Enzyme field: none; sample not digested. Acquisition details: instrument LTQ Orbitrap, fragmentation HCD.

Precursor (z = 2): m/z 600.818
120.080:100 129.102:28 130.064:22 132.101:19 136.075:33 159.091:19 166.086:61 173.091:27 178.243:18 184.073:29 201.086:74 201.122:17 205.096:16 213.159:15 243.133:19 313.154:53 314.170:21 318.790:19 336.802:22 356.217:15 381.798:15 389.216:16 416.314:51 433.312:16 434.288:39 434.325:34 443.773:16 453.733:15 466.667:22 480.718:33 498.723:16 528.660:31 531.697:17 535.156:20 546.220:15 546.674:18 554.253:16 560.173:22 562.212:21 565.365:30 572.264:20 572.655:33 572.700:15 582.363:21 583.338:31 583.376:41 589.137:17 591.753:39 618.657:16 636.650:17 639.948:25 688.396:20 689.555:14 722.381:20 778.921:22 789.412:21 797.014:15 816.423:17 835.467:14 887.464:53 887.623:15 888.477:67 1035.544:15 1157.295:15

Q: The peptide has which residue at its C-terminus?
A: Phenylalanine, written F.

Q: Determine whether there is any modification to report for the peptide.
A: Negative.

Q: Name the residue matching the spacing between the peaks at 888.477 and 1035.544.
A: The spacing comes out at 147.067. That corresponds to phenylalanine (F), residue mass 147.068.

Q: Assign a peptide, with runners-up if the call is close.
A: AEIAEKFVFF [0.99]

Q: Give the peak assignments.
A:
ion	m/z
imm F	120.080
y1	166.086
a2	173.091
b2	201.086
y2	313.154
b3	314.170
b7	789.412
y6	816.423
y7	887.464
b8	888.477
b9	1035.544

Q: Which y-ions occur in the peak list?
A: y1, y2, y6 and y7.